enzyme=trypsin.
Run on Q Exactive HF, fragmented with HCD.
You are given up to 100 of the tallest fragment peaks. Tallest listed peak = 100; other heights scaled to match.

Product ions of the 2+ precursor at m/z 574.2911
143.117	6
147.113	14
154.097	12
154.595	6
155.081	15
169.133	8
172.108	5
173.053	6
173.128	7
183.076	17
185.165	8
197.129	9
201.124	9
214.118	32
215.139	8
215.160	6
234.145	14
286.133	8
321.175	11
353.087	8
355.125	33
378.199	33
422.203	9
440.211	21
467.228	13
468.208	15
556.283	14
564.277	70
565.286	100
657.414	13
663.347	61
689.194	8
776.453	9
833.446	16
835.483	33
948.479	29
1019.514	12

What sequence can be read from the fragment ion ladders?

The precursor ion (m/z 574.2911, charge 2+) has a neutral mass of 1146.568 Da.

From the C-terminus, the y series, with water plus one proton (19.018) as its origin:
y1 147.113: +128.095 = K
y2 234.145: +87.032 = S
y3 321.175: +87.030 = S
y4 378.199: +57.024 = G
y5 564.277: +186.078 = W
y6 663.347: +99.070 = V
y8 833.446: +170.099 = tentatively A + V, or G + L/I, order unknown
y9 948.479: +115.033 = D
y10 1019.514: +71.035 = A
Gap from the last y ion to MH+: 128.06 = Q

Sequence with mass gaps: QAD<170.099>VWGSSK.

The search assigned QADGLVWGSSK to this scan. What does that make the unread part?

- GL: calculated 170.106, observed 170.099
Peptide mass: 1146.567 Da (calculated).

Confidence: 0.99
Peak annotations: 565.286 [p-H2O++] | 564.277 [y5+] | 663.347 [y6+] | 355.125 [b4-NH3+] | 378.199 [y4+] | 948.479 [y9+] | 183.076 [b2-NH3+] | 833.446 [y8+] | 468.208 [b5-NH3+] | 234.145 [y2+] | 147.113 [y1+] | 467.228 [b5-H2O+] | 1019.514 [y10+] | 321.175 [y3+] | 172.108 [a2+]